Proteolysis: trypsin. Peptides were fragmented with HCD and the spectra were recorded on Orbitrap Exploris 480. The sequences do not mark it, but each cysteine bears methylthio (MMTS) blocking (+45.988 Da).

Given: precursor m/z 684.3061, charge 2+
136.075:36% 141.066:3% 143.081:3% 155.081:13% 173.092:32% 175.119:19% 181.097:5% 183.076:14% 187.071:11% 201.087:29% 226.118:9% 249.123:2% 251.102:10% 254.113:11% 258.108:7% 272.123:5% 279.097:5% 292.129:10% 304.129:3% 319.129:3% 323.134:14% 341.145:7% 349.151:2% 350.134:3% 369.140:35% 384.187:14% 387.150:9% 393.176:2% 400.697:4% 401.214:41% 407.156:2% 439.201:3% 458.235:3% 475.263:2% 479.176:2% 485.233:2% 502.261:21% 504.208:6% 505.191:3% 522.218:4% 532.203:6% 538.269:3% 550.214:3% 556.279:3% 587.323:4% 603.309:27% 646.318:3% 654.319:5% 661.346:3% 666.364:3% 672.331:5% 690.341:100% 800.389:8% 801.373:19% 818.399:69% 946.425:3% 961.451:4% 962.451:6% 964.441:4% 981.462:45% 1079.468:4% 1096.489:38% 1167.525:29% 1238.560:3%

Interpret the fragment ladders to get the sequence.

Precursor: m/z 684.3061; charge: 2+; neutral mass: 1366.598 Da.

Here is the y series, read from the C-terminus and starting from water plus a proton (19.018):
y1 175.119: +156.101 = R
y3 401.214: +226.095 = a gap consistent with E + P
y4 502.261: +101.047 = T
y5 603.309: +101.048 = T
y6 690.341: +87.032 = S
y7 818.399: +128.058 = Q
y8 981.462: +163.063 = Y
y9 1096.489: +115.027 = D
y10 1167.525: +71.036 = A
y11 1238.560: +71.035 = A
The whole peptide (MH+) lies 129.04 above the last y ion, matching E

From a start of one proton (1.007), the b ions read from the N-terminal end:
b2 201.087: +200.080 = a gap consistent with A + E
b3 272.123: +71.036 = A
b4 387.150: +115.027 = D
b5 550.214: +163.064 = Y

Sequence with mass gaps: EAADYQSTT[gap 226.095]R.

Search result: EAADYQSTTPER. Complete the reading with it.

226.095 Da is PE, whose residues add up to 226.095.
Peptide mass: 1366.600 Da (calculated).

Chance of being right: 0.99
Fragment matches: 175.119 y(1) | 401.214 y(3) | 502.261 y(4) | 603.309 y(5) | 690.341 y(6) | 818.399 y(7) | 981.462 y(8) | 1096.489 y(9) | 1167.525 y(10) | 1238.560 y(11) | 201.087 b(2) | 272.123 b(3) | 387.150 b(4) | 550.214 b(5) | 384.187 y(3)-17 | 485.233 y(4)-17 | 672.331 y(6)-18 | 800.389 y(7)-18 | 801.373 y(7)-17 | 400.697 y(7)-18^2 | 964.441 y(8)-17 | 1079.468 y(9)-17 | 183.076 b(2)-18 | 254.113 b(3)-18 | 369.140 b(4)-18 | 532.203 b(5)-18 | 173.092 a(2) | 522.218 a(5) | 143.081 internal AA | 187.071 internal AD | 251.102 internal DY-28 | 258.108 internal AAD | 279.097 internal DY | 292.129 internal YQ | 350.134 internal ADY | 407.156 internal DYQ | 136.075 Imm-Y